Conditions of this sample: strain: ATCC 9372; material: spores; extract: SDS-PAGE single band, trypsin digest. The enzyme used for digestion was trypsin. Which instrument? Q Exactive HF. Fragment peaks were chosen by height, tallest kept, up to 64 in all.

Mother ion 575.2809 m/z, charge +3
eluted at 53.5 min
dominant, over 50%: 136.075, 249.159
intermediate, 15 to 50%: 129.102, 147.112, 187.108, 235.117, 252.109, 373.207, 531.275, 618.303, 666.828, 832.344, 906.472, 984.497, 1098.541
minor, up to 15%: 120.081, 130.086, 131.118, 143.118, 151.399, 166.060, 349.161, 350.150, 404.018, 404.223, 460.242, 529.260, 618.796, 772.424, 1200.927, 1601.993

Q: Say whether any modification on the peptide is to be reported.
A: No reportable modification.

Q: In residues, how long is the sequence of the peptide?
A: It contains 15 residues.

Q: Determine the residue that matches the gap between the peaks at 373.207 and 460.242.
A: Spacing 87.035 -> serine (S), residue mass 87.032.

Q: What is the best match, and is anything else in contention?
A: {"YIDPHNPDQLASPEK": "99%"}

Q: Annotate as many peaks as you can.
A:
- y(1), 147.11
- y(3), 373.21
- y(3)^2+, 187.11
- y(4), 460.24
- y(5), 531.28
- y(7), 772.42
- y(9), 984.50
- y(10), 1098.54
- y(11)^2+, 618.30
- y(12)^2+, 666.83
- y(1)-18, 129.10
- y(1)-17, 130.09
- a(2), 249.16
- PH internal, 235.12
- HN internal, 252.11
- PHN internal, 349.16
- Imm-Y, 136.08